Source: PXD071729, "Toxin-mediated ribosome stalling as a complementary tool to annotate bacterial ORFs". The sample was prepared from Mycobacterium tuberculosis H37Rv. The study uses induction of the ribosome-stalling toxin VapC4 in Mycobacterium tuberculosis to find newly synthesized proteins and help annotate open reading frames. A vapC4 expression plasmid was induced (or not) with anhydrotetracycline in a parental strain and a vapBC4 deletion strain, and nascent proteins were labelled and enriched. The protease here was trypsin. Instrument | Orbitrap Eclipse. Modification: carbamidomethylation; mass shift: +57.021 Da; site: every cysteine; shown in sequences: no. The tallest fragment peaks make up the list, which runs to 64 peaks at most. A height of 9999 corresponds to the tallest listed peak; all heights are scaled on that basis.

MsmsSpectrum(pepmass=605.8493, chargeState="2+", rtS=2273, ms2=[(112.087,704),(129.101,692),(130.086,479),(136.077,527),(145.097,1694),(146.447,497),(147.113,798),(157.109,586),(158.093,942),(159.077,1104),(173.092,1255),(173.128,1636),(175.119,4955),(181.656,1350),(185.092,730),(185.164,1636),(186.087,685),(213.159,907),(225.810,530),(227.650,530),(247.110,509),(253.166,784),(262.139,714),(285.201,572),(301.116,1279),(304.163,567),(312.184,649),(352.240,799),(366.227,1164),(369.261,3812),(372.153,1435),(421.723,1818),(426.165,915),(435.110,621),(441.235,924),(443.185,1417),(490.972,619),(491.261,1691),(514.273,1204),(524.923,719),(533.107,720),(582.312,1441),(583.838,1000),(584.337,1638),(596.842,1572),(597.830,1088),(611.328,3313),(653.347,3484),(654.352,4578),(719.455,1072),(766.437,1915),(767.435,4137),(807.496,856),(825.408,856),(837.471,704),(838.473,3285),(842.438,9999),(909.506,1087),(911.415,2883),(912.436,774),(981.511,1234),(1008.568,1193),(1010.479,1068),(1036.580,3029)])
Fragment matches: y1 (175.119), y2 (304.163), y8 (842.438), y8(2+) (421.723), b2 (213.159), b3 (369.261), b7 (719.455), b10 (1036.580), y1-H2O (157.109), y1-NH3 (158.093), y8-NH3 (825.408), y9-NH3 (981.511), y9-NH3(2+) (491.261), b3-NH3 (352.240), b5-H2O(2+) (253.166), a2 (185.164), precursor-H2O(2+) (596.842), immonium R-NH3 (112.087)
What it could be:
#1 VLRPGPVSTER [firm]
Mods: none
Protein match: Putative threonylcarbamoyl-AMP synthase (Rv1301, P9WGC9)
Protein positions: 193-203
Neutral mass: 1209.684 Da
Residues whose order the peaks leave open: V1-L2, P4-V7, S8-T9
Further peaks fit a co-eluting peptide: DANAAIAAAQHR [z=2] - b3 (301.116), b4 (372.153), y5 (582.312), y6 (653.347), y7 (766.437), y8 (837.471)